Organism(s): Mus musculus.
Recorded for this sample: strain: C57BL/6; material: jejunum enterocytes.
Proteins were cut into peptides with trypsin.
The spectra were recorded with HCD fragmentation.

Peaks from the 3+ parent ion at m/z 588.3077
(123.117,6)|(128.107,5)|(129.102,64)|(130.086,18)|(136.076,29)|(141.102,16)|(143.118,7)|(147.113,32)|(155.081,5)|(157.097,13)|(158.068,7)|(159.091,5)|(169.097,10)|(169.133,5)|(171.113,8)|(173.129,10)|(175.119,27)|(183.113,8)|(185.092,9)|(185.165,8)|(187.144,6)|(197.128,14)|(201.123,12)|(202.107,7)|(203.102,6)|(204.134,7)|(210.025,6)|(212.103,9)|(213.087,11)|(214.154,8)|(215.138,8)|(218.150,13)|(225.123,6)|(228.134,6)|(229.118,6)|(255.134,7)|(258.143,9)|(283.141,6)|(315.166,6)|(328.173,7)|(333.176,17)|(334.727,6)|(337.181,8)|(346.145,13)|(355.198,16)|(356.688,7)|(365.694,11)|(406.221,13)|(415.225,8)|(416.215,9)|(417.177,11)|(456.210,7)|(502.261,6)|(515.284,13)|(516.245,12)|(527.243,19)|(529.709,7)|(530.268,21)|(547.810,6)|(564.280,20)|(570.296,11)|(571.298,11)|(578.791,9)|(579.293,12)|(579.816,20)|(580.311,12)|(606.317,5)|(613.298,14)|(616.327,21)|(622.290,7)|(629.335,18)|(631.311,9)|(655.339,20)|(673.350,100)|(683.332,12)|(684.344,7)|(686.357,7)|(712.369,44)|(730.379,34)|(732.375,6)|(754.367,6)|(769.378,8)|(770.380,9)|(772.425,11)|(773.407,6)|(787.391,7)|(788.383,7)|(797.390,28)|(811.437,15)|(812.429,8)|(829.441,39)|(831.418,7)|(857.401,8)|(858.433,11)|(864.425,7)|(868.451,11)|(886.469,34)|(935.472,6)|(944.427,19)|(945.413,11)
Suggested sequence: no reliable match
Observed mass: 1761.901 Da